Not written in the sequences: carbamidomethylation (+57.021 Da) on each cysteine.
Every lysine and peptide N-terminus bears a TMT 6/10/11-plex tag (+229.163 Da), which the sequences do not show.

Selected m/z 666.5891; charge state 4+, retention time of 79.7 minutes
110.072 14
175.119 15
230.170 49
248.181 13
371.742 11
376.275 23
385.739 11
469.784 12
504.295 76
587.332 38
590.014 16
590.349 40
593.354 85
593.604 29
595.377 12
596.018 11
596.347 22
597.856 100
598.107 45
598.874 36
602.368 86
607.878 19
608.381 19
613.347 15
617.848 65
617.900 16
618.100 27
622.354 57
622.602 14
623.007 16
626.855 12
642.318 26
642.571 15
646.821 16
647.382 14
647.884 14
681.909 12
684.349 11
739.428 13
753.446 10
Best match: RLPSSPAS(ph)PS(ph)PKGT(ph)PEK 90%
Elemental formula: C99[13C]12H189N25[15N]3O40P3
Calculated mass: 2662.3142 Da
Mass error: +4.9 ppm
Matched intensity: 27%
Bond coverage: 4 of 16
Protein: Band 4.1-like protein 1 (Epb41l1, Q9Z2H5)
Protein positions: 537-553
Taxon: Mus musculus
Observed mass: 2662.327 Da
Order taken from the database: R1-S5, P6-A7, S8-T14, P15-E16
Interpreted peaks:
- whole tag, 230.170
- y1, 376.275
- b5++, 385.739
- b7++, 469.784
- b8-H3PO4++, 504.295
- y7-H3PO4++, 598.874
- y3, 602.368
- b5-NH3, 753.446

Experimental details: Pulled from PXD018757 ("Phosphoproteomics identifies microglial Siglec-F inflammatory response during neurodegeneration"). Sample: Mus musculus. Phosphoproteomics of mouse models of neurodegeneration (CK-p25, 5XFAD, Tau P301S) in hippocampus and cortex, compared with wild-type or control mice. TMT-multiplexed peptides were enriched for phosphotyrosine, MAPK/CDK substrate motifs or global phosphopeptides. Conditions of this sample: method: TMT labelled, phosphopeptide enrichment, LC-MS/MS. Protease used: trypsin. Precursors were fragmented using HCD.